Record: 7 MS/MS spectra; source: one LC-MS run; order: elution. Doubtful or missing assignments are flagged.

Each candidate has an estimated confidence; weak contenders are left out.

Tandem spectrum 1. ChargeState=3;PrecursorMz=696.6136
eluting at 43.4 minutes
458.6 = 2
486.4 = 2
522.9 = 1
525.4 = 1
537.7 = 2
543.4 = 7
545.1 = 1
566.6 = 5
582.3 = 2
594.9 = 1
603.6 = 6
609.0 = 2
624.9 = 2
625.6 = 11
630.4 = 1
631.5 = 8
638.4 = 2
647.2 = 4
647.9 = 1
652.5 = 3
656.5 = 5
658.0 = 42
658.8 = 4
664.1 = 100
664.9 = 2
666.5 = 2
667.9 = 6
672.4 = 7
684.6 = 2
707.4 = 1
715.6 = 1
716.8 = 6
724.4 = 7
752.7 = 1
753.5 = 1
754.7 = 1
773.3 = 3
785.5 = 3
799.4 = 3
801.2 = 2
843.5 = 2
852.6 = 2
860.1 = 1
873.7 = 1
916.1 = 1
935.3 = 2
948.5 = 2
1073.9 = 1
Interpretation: S(+79.97)RS(+79.97)SS(+79.97)PDSKMELGTPLR (about even, 40%) / SRS(+79.97)S(+79.97)S(+79.97)PDSKMELGTPLR (less likely, 25%) / S(+79.97)RSS(+79.97)S(+79.97)PDSKMELGTPLR (less likely, 20%) / S(+79.97)RS(+79.97)S(+79.97)SPDSKMELGTPLR (less likely, 10%)
Assigned peaks, assuming the first:
458.6 = 2 (?)
486.4 = 2 (?)
522.9 = 1 (?)
525.4 = 1 (?)
537.7 = 2 (?)
543.4 = 7 (y5)
545.1 = 1 (?)
566.6 = 5 (y10²⁺)
582.3 = 2 (?)
594.9 = 1 (?)
603.6 = 6 (b10-H3PO4²⁺)
609.0 = 2 (?)
624.9 = 2 (?)
625.6 = 11 (?)
630.4 = 1 (?)
631.5 = 8 (?)
638.4 = 2 (y6-H2O)
647.2 = 4 (b5-H3PO4)
647.9 = 1 (?)
652.5 = 3 (b10²⁺)
656.5 = 5 (y6)
658.0 = 42 (?)
658.8 = 4 (?)
664.1 = 100 (p-H3PO4³⁺)
664.9 = 2 (?)
666.5 = 2 (?)
667.9 = 6 (b11-H3PO4²⁺)
672.4 = 7 (y12²⁺)
684.6 = 2 (?)
707.4 = 1 (?)
715.6 = 1 (?)
716.8 = 6 (b11²⁺)
724.4 = 7 (b12-H3PO4²⁺)
752.7 = 1 (?)
753.5 = 1 (?)
754.7 = 1 (?)
773.3 = 3 (b12²⁺)
785.5 = 3 (y7)
799.4 = 3 (y14²⁺)
801.2 = 2 (?)
843.5 = 2 (?)
852.6 = 2 (?)
860.1 = 1 (?)
873.7 = 1 (?)
916.1 = 1 (?)
935.3 = 2 (?)
948.5 = 2 (?)
1073.9 = 1 (?)

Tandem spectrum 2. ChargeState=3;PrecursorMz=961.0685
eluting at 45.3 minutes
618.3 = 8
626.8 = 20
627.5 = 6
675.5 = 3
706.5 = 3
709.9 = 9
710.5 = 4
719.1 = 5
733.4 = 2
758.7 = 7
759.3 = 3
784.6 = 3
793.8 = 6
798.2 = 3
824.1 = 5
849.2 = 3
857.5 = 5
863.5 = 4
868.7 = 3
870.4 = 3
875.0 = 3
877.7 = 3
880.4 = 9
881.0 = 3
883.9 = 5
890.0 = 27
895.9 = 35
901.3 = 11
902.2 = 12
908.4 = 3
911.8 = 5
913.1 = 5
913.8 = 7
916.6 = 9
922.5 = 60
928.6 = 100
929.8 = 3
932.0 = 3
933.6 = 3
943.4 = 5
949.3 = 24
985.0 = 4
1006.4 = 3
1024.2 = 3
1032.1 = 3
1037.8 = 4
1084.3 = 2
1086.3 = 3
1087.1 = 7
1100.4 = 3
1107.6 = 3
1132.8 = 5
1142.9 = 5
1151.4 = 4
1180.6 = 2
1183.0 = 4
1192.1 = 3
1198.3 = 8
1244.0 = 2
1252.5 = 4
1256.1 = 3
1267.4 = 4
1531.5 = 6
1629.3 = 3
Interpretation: SGSTS(+79.97)PLGFGRAS(+79.97)PS(+79.97)PPSHTDGAMLAR (less likely, 35%) / S(+79.97)GSTSPLGFGRAS(+79.97)PS(+79.97)PPSHTDGAMLAR (less likely, 25%) / SGS(+79.97)TSPLGFGRAS(+79.97)PS(+79.97)PPSHTDGAMLAR (less likely, 15%) / SGST(+79.97)SPLGFGRAS(+79.97)PS(+79.97)PPSHTDGAMLAR (less likely, 10%)
Assigned peaks, assuming the first:
618.3 = 8 (y6)
626.8 = 20 (y12²⁺)
627.5 = 6 (?)
675.5 = 3 (?)
706.5 = 3 (?)
709.9 = 9 (?)
710.5 = 4 (?)
719.1 = 5 (?)
733.4 = 2 (y7)
758.7 = 7 (y14²⁺)
759.3 = 3 (?)
784.6 = 3 (?)
793.8 = 6 (?)
798.2 = 3 (?)
824.1 = 5 (?)
849.2 = 3 (?)
857.5 = 5 (?)
863.5 = 4 (b17-H3PO4²⁺)
868.7 = 3 (?)
870.4 = 3 (?)
875.0 = 3 (?)
877.7 = 3 (y16²⁺)
880.4 = 9 (y25-H3PO4³⁺)
881.0 = 3 (?)
883.9 = 5 (?)
890.0 = 27 (?)
895.9 = 35 (?)
901.3 = 11 (?)
902.2 = 12 (?)
908.4 = 3 (?)
911.8 = 5 (?)
913.1 = 5 (?)
913.8 = 7 (?)
916.6 = 9 (?)
922.5 = 60 (?)
928.6 = 100 (p-H3PO4³⁺)
929.8 = 3 (?)
932.0 = 3 (?)
933.6 = 3 (?)
943.4 = 5 (?)
949.3 = 24 (?)
985.0 = 4 (?)
1006.4 = 3 (?)
1024.2 = 3 (?)
1032.1 = 3 (?)
1037.8 = 4 (?)
1084.3 = 2 (?)
1086.3 = 3 (y20²⁺)
1087.1 = 7 (?)
1100.4 = 3 (b12-H3PO4)
1107.6 = 3 (?)
1132.8 = 5 (?)
1142.9 = 5 (?)
1151.4 = 4 (?)
1180.6 = 2 (?)
1183.0 = 4 (?)
1192.1 = 3 (?)
1198.3 = 8 (b12)
1244.0 = 2 (?)
1252.5 = 4 (y12)
1256.1 = 3 (?)
1267.4 = 4 (b13-H3PO4)
1531.5 = 6 (b15-H3PO4)
1629.3 = 3 (?)

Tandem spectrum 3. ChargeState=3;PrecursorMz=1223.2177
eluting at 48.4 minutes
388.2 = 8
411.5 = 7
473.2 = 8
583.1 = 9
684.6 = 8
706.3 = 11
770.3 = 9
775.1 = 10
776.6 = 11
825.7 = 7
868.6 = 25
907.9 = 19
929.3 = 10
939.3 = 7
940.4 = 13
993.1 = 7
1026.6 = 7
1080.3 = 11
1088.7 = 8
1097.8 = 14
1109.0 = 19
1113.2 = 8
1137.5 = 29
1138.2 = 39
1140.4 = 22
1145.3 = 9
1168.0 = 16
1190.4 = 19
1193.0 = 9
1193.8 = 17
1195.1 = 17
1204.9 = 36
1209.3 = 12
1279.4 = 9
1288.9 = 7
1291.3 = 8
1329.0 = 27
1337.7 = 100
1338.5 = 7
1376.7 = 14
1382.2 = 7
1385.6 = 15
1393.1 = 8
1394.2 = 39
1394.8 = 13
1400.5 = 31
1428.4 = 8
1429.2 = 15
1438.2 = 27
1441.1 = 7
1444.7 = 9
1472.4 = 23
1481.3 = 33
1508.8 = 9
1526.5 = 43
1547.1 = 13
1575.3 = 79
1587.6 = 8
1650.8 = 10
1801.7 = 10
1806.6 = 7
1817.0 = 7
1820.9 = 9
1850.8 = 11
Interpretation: ESTSLGMSSLPTSDGFDHPAPSGQSPEVGS(+79.97)PTSLAR at M+1 (about even, 50%) / ESTSLGMSSLPTSDGFDHPAPSGQSPEVGSPTS(+79.97)LAR at M+1 (less likely, 20%) / ESTSLGMSSLPTSDGFDHPAPSGQSPEVGSPT(+79.97)SLAR at M+1 (less likely, 10%)
Assigned peaks, assuming the first:
388.2 = 8 (?)
411.5 = 7 (?)
473.2 = 8 (?)
583.1 = 9 (?)
684.6 = 8 (y14-H3PO4²⁺)
706.3 = 11 (b7)
770.3 = 9 (y8-H3PO4)
775.1 = 10 (?)
776.6 = 11 (y16-H3PO4²⁺)
825.7 = 7 (y16²⁺)
868.6 = 25 (y8)
907.9 = 19 (?)
929.3 = 10 (?)
939.3 = 7 (?)
940.4 = 13 (?)
993.1 = 7 (?)
1026.6 = 7 (y20-H2O²⁺)
1080.3 = 11 (?)
1088.7 = 8 (y22-H3PO4²⁺)
1097.8 = 14 (?)
1109.0 = 19 (y21²⁺)
1113.2 = 8 (?)
1137.5 = 29 (y22²⁺)
1138.2 = 39 (?)
1140.4 = 22 (?)
1145.3 = 9 (?)
1168.0 = 16 (?)
1190.4 = 19 (p-H3PO4³⁺)
1193.0 = 9 (?)
1193.8 = 17 (y11 or b24²⁺)
1195.1 = 17 (y23²⁺)
1204.9 = 36 (?)
1209.3 = 12 (?)
1279.4 = 9 (?)
1288.9 = 7 (y26-H3PO4²⁺)
1291.3 = 8 (?)
1329.0 = 27 (?)
1337.7 = 100 (y26²⁺)
1338.5 = 7 (?)
1376.7 = 14 (?)
1382.2 = 7 (?)
1385.6 = 15 (?)
1393.1 = 8 (?)
1394.2 = 39 (y27²⁺)
1394.8 = 13 (?)
1400.5 = 31 (b28²⁺)
1428.4 = 8 (?)
1429.2 = 15 (?)
1438.2 = 27 (?)
1441.1 = 7 (?)
1444.7 = 9 (?)
1472.4 = 23 (y29-H2O²⁺)
1481.3 = 33 (y29²⁺)
1508.8 = 9 (?)
1526.5 = 43 (y31-H3PO4²⁺)
1547.1 = 13 (y30²⁺)
1575.3 = 79 (y31²⁺)
1587.6 = 8 (?)
1650.8 = 10 (?)
1801.7 = 10 (?)
1806.6 = 7 (?)
1817.0 = 7 (?)
1820.9 = 9 (?)
1850.8 = 11 (?)

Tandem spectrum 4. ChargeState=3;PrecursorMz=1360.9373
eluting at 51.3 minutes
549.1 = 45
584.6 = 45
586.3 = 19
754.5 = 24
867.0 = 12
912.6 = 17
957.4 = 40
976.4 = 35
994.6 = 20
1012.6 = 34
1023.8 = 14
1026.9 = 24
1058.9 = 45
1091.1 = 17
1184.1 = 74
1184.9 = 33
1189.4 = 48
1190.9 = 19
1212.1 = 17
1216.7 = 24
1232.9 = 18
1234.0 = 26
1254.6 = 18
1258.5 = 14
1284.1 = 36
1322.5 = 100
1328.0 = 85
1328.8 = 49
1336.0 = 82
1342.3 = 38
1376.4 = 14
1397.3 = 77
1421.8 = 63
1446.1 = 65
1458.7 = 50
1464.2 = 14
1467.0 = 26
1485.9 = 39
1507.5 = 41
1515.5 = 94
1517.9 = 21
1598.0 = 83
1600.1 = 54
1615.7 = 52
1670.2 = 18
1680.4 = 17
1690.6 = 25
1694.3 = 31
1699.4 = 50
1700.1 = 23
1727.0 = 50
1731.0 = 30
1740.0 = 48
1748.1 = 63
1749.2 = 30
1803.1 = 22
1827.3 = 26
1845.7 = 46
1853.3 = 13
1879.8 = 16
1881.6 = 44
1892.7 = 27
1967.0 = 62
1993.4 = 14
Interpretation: TGDYHESEGNVPDITPLST(+79.97)PDVS(+79.97)PAQSLELGQPPDQK at M+2 (about even, 40%) / TGDYHESEGNVPDITPLS(+79.97)TPDVS(+79.97)PAQSLELGQPPDQK at M+2 (less likely, 20%) / TGDYHESEGNVPDITPLS(+79.97)T(+79.97)PDVSPAQSLELGQPPDQK at M+2 (less likely, 10%) / TGDYHESEGNVPDITPLS(+79.97)T(+79.97)PDVSPAQSLELGQ(+0.98)PPDQK at M+1 (less likely, 5%)
Assigned peaks, assuming the first:
549.1 = 45 (?)
584.6 = 45 (?)
586.3 = 19 (?)
754.5 = 24 (y14²⁺)
867.0 = 12 (?)
912.6 = 17 (?)
957.4 = 40 (?)
976.4 = 35 (b9)
994.6 = 20 (?)
1012.6 = 34 (?)
1023.8 = 14 (?)
1026.9 = 24 (?)
1058.9 = 45 (?)
1091.1 = 17 (?)
1184.1 = 74 (y21²⁺)
1184.9 = 33 (?)
1189.4 = 48 (b11)
1190.9 = 19 (?)
1212.1 = 17 (?)
1216.7 = 24 (?)
1232.9 = 18 (y22²⁺)
1234.0 = 26 (y23-H3PO4²⁺)
1254.6 = 18 (?)
1258.5 = 14 (a12)
1284.1 = 36 (?)
1322.5 = 100 (?)
1328.0 = 85 (p-H3PO4³⁺)
1328.8 = 49 (?)
1336.0 = 82 (?)
1342.3 = 38 (?)
1376.4 = 14 (?)
1397.3 = 77 (y25²⁺)
1421.8 = 63 (?)
1446.1 = 65 (y26²⁺)
1458.7 = 50 (?)
1464.2 = 14 (?)
1467.0 = 26 (?)
1485.9 = 39 (b28-H3PO4²⁺)
1507.5 = 41 (y14)
1515.5 = 94 (?)
1517.9 = 21 (?)
1598.0 = 83 (?)
1600.1 = 54 (?)
1615.7 = 52 (b15)
1670.2 = 18 (?)
1680.4 = 17 (?)
1690.6 = 25 (?)
1694.3 = 31 (?)
1699.4 = 50 (b32-H3PO4²⁺)
1700.1 = 23 (?)
1727.0 = 50 (?)
1731.0 = 30 (?)
1740.0 = 48 (?)
1748.1 = 63 (b33-H3PO4²⁺ or b32²⁺)
1749.2 = 30 (?)
1803.1 = 22 (?)
1827.3 = 26 (?)
1845.7 = 46 (b34²⁺)
1853.3 = 13 (?)
1879.8 = 16 (?)
1881.6 = 44 (?)
1892.7 = 27 (?)
1967.0 = 62 (b36²⁺)
1993.4 = 14 (?)

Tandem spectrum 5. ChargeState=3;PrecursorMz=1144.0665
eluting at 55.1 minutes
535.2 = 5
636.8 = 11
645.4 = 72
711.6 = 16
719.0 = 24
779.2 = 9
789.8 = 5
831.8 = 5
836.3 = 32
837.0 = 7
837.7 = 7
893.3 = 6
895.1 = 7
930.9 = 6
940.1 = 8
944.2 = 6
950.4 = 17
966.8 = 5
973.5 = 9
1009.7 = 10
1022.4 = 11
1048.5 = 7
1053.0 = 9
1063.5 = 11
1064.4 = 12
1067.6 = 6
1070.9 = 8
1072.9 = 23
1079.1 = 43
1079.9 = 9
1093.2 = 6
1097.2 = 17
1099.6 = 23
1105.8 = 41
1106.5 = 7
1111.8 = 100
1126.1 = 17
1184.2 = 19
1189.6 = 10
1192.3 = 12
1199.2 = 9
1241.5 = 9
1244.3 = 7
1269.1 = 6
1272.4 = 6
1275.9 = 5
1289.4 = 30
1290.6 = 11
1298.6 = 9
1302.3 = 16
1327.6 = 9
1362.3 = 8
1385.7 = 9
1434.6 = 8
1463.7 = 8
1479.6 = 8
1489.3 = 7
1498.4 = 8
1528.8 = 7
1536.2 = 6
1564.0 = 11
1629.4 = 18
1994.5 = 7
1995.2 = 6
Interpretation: WTS(+79.97)DEEDKS(+79.97)S(+79.97)DDDDEFPELNGPFC(+57.02)AER (about even, 55%) / WT(+79.97)SDEEDKS(+79.97)S(+79.97)DDDDEFPELNGPFC(+57.02)AER (less likely, 30%) / WT(+79.97)S(+79.97)DEEDKSS(+79.97)DDDDEFPELNGPFC(+57.02)AER (less likely, 5%) / WT(+79.97)S(+79.97)DEEDKS(+79.97)SDDDDEFPELNGPFC(+57.02)AER (less likely, 5%)
Assigned peaks, assuming the first:
535.2 = 5 (y4)
636.8 = 11 (?)
645.4 = 72 (y11²⁺)
711.6 = 16 (b11-H3PO4²⁺)
719.0 = 24 (y12²⁺)
779.2 = 9 (y6)
789.8 = 5 (?)
831.8 = 5 (y14-H2O²⁺)
836.3 = 32 (y7)
837.0 = 7 (?)
837.7 = 7 (?)
893.3 = 6 (?)
895.1 = 7 (?)
930.9 = 6 (?)
940.1 = 8 (?)
944.2 = 6 (?)
950.4 = 17 (y8)
966.8 = 5 (?)
973.5 = 9 (b8-H3PO4)
1009.7 = 10 (?)
1022.4 = 11 (b16-H3PO4²⁺)
1048.5 = 7 (?)
1053.0 = 9 (?)
1063.5 = 11 (y9)
1064.4 = 12 (?)
1067.6 = 6 (?)
1070.9 = 8 (b17-H3PO4²⁺)
1072.9 = 23 (?)
1079.1 = 43 (?)
1079.9 = 9 (?)
1093.2 = 6 (?)
1097.2 = 17 (y18²⁺)
1099.6 = 23 (?)
1105.8 = 41 (?)
1106.5 = 7 (?)
1111.8 = 100 (p-H3PO4³⁺)
1126.1 = 17 (?)
1184.2 = 19 (b18²⁺)
1189.6 = 10 (?)
1192.3 = 12 (y10 or b19-H3PO4²⁺)
1199.2 = 9 (?)
1241.5 = 9 (?)
1244.3 = 7 (y20²⁺)
1269.1 = 6 (?)
1272.4 = 6 (y11-NH3)
1275.9 = 5 (?)
1289.4 = 30 (y11)
1290.6 = 11 (?)
1298.6 = 9 (?)
1302.3 = 16 (y21²⁺)
1327.6 = 9 (?)
1362.3 = 8 (?)
1385.7 = 9 (?)
1434.6 = 8 (?)
1463.7 = 8 (?)
1479.6 = 8 (?)
1489.3 = 7 (?)
1498.4 = 8 (?)
1528.8 = 7 (b24²⁺)
1536.2 = 6 (?)
1564.0 = 11 (b25²⁺)
1629.4 = 18 (?)
1994.5 = 7 (b15)
1995.2 = 6 (?)

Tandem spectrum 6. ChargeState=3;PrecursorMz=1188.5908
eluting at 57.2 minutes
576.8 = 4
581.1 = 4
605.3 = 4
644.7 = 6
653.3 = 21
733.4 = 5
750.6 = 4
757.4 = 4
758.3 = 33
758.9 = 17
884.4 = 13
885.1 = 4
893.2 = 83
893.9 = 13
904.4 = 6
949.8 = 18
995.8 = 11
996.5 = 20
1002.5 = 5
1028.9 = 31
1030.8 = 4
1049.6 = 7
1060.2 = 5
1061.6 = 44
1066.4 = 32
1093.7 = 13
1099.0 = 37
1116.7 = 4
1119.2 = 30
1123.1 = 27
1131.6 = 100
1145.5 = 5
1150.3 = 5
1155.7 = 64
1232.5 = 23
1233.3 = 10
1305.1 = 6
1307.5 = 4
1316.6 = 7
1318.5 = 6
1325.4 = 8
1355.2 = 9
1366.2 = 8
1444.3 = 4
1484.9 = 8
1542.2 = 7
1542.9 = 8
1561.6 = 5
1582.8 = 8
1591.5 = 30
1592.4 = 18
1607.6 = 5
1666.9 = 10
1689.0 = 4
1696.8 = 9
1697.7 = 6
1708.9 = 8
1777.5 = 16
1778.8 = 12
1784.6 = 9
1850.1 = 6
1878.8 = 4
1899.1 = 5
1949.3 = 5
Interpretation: GIPLPT(+79.97)GDTS(+79.97)PEPELLPGDPLPPPKEVINGNIK at M+2 (about even, 50%) / GIPLPTGDT(+79.97)S(+79.97)PEPELLPGDPLPPPKEVINGNIK at M+2 (less likely, 25%) / GIPLPT(+79.97)GDT(+79.97)SPEPELLPGDPLPPPKEVINGNIK at M+2 (less likely, 10%) / GIPLPT(+79.97)GDTS(+79.97)PEPELLPGDPLPPPKEVIN(+0.98)GNIK at M+1 (less likely, 5%)
Assigned peaks, assuming the first:
576.8 = 4 (?)
581.1 = 4 (?)
605.3 = 4 (?)
644.7 = 6 (?)
653.3 = 21 (y12²⁺)
733.4 = 5 (b8-H3PO4)
750.6 = 4 (?)
757.4 = 4 (y7)
758.3 = 33 (y14²⁺)
758.9 = 17 (?)
884.4 = 13 (y17-H2O²⁺ or y17-NH3²⁺)
885.1 = 4 (?)
893.2 = 83 (y17²⁺)
893.9 = 13 (?)
904.4 = 6 (?)
949.8 = 18 (y18²⁺ or y26³⁺)
995.8 = 11 (?)
996.5 = 20 (y9-H2O)
1002.5 = 5 (?)
1028.9 = 31 (y28³⁺ or y29-H3PO4³⁺)
1030.8 = 4 (?)
1049.6 = 7 (?)
1060.2 = 5 (?)
1061.6 = 44 (y29³⁺ or y20-H2O²⁺)
1066.4 = 32 (y30-H3PO4³⁺)
1093.7 = 13 (y10-H2O)
1099.0 = 37 (y30³⁺)
1116.7 = 4 (?)
1119.2 = 30 (y21²⁺)
1123.1 = 27 (?)
1131.6 = 100 (y31³⁺)
1145.5 = 5 (?)
1150.3 = 5 (?)
1155.7 = 64 (p-H3PO4³⁺)
1232.5 = 23 (y23²⁺)
1233.3 = 10 (?)
1305.1 = 6 (?)
1307.5 = 4 (b12-H2O)
1316.6 = 7 (?)
1318.5 = 6 (?)
1325.4 = 8 (b12)
1355.2 = 9 (?)
1366.2 = 8 (y25²⁺)
1444.3 = 4 (?)
1484.9 = 8 (?)
1542.2 = 7 (y29-H3PO4²⁺)
1542.9 = 8 (?)
1561.6 = 5 (?)
1582.8 = 8 (?)
1591.5 = 30 (y29²⁺)
1592.4 = 18 (?)
1607.6 = 5 (?)
1666.9 = 10 (?)
1689.0 = 4 (?)
1696.8 = 9 (y31²⁺)
1697.7 = 6 (?)
1708.9 = 8 (?)
1777.5 = 16 (?)
1778.8 = 12 (?)
1784.6 = 9 (?)
1850.1 = 6 (?)
1878.8 = 4 (?)
1899.1 = 5 (?)
1949.3 = 5 (?)

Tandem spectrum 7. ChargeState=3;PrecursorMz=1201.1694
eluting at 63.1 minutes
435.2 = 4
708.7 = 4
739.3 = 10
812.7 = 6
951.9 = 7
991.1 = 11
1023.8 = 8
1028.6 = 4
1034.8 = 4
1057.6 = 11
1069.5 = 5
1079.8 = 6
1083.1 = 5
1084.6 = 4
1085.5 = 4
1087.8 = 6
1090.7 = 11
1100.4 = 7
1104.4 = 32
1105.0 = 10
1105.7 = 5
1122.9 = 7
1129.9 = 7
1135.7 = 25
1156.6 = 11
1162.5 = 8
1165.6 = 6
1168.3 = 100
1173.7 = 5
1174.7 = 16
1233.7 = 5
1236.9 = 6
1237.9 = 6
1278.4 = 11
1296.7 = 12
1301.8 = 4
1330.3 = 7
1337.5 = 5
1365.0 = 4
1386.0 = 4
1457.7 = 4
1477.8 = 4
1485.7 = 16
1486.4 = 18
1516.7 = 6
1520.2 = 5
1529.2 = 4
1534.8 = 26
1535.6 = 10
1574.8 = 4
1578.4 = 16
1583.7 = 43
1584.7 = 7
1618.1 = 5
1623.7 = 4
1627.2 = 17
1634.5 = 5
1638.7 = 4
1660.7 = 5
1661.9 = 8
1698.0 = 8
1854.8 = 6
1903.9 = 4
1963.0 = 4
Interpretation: FSISPANIASFSLTHLTDS(+79.97)DIEQGGSS(+79.97)EDGDKD at M+1 (less likely, 15%) / FSISPANIASFSLTHLTDS(+79.97)DIEQGGS(+79.97)SEDGDKD at M+1 (less likely, 15%) / FSISPANIASFSLTHLTDSDIEQGGS(+79.97)S(+79.97)EDGDKD at M+1 (less likely, 15%) / FSISPAN(+0.98)IASFSLTHLTDS(+79.97)DIEQGGS(+79.97)SEDGDKD (less likely, 5%)
Assigned peaks, assuming the first:
435.2 = 4 (b4)
708.7 = 4 (?)
739.3 = 10 (?)
812.7 = 6 (?)
951.9 = 7 (?)
991.1 = 11 (y28-H3PO4³⁺)
1023.8 = 8 (?)
1028.6 = 4 (?)
1034.8 = 4 (?)
1057.6 = 11 (?)
1069.5 = 5 (?)
1079.8 = 6 (?)
1083.1 = 5 (y19²⁺)
1084.6 = 4 (?)
1085.5 = 4 (?)
1087.8 = 6 (?)
1090.7 = 11 (?)
1100.4 = 7 (b21-H3PO4²⁺)
1104.4 = 32 (?)
1105.0 = 10 (?)
1105.7 = 5 (?)
1122.9 = 7 (y31³⁺)
1129.9 = 7 (?)
1135.7 = 25 (b11)
1156.6 = 11 (b32³⁺ or y11-H2O)
1162.5 = 8 (?)
1165.6 = 6 (?)
1168.3 = 100 (p-H3PO4³⁺)
1173.7 = 5 (?)
1174.7 = 16 (?)
1233.7 = 5 (y22²⁺)
1236.9 = 6 (?)
1237.9 = 6 (?)
1278.4 = 11 (b23²⁺)
1296.7 = 12 (?)
1301.8 = 4 (y24-H3PO4²⁺)
1330.3 = 7 (?)
1337.5 = 5 (?)
1365.0 = 4 (?)
1386.0 = 4 (y25²⁺)
1457.7 = 4 (?)
1477.8 = 4 (b28-H3PO4²⁺)
1485.7 = 16 (?)
1486.4 = 18 (y28-H3PO4²⁺)
1516.7 = 6 (?)
1520.2 = 5 (?)
1529.2 = 4 (?)
1534.8 = 26 (?)
1535.6 = 10 (?)
1574.8 = 4 (?)
1578.4 = 16 (y30-H3PO4²⁺)
1583.7 = 43 (y29²⁺)
1584.7 = 7 (?)
1618.1 = 5 (y30-H2O²⁺)
1623.7 = 4 (?)
1627.2 = 17 (y30²⁺)
1634.5 = 5 (?)
1638.7 = 4 (?)
1660.7 = 5 (?)
1661.9 = 8 (?)
1698.0 = 8 (?)
1854.8 = 6 (?)
1903.9 = 4 (?)
1963.0 = 4 (?)

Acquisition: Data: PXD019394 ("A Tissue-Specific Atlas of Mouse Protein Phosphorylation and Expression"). The sample was sourced from Mus musculus. Conditions of this sample: run type: fraction series; material: testis; extract: phosphopeptides, SCX-IMAC enrichment; fraction: 5. Proteins were digested with trypsin. Instrument: LTQ Orbitrap, CID. Fragment masses are of low resolution, good to about 0.5 m/z.